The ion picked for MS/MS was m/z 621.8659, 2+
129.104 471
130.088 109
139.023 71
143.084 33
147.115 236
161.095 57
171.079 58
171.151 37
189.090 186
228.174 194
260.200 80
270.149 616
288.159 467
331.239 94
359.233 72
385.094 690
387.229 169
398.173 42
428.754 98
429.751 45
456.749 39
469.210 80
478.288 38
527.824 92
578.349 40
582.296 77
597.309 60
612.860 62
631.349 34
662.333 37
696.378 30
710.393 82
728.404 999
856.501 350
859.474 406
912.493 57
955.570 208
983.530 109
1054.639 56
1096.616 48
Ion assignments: 129.10: y1-H2O, 130.09: y1-NH3, 147.12: y1, 161.10: a2, 171.08: b2-H2O, 189.09: b2, 228.17: internal-VK, 260.20: y2, 270.15: b3-H2O, 288.16: b3, 331.24: y3, 359.23: a4, 387.23: b4, 398.17: internal-PAND, 428.75: y8²⁺, 456.75: b9²⁺, 469.21: internal-PANDA, 478.29: y9²⁺, 527.82: y10²⁺, 578.35: y11²⁺, 582.30: internal-PANDAI, 612.86: p-H2O²⁺, 631.35: y6, 710.39: y7-H2O, 728.40: y7, 856.50: y8, 912.49: b9, 955.57: y9, 983.53: b10, 1054.64: y10, 1096.62: b11
Rank 1: STVVKPANDAIK (confidence 0.99)
Elemental formula: C54H95N15O18
Calculated mass: 1241.6980 Da
Share of listed intensity explained: 79%
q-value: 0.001
From protein: Large ribosomal subunit protein uL30 (rpmD, A0AAW9JSG0)
Location: 33-44
Species: Carnobacterium maltaromaticum
Cleavage: one end was not made by the enzyme

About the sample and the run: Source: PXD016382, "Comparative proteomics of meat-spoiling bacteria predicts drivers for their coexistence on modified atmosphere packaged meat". Digested with trypsin. Measured on Q Exactive HF-X (HCD).